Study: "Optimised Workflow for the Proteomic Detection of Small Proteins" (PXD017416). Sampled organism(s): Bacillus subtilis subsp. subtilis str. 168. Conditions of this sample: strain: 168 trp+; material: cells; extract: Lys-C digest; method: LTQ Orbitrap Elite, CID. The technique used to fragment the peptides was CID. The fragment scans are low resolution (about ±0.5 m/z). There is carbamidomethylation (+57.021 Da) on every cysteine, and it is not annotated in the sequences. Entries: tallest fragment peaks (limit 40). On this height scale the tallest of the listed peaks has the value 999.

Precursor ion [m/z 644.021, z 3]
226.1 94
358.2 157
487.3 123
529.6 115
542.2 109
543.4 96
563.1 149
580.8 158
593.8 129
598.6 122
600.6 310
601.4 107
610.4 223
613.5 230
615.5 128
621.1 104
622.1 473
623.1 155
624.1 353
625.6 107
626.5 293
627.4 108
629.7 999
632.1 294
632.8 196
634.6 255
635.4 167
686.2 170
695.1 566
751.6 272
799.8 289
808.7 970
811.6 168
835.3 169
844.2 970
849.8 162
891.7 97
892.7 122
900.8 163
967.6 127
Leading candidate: [+43.0058]-SLANIIDHTALKPHTQK
Est. probability: 0.80
Also possible: something unlisted (0.20)
Labelled peaks:
| m/z | ion |
|---|---|
| 226.1 | b2-H2O |
| 358.2 | y3-H2O |
| 542.2 | b5 |
| 580.8 | y10(2+) |
| 600.6 | y16(3+) |
| 610.4 | y5 |
| 695.1 | y12(2+) |
| 751.6 | y13(2+) |
| 808.7 | y14(2+) |
| 844.2 | y15(2+) |
| 892.7 | b16(2+) |
| 900.8 | y16(2+) |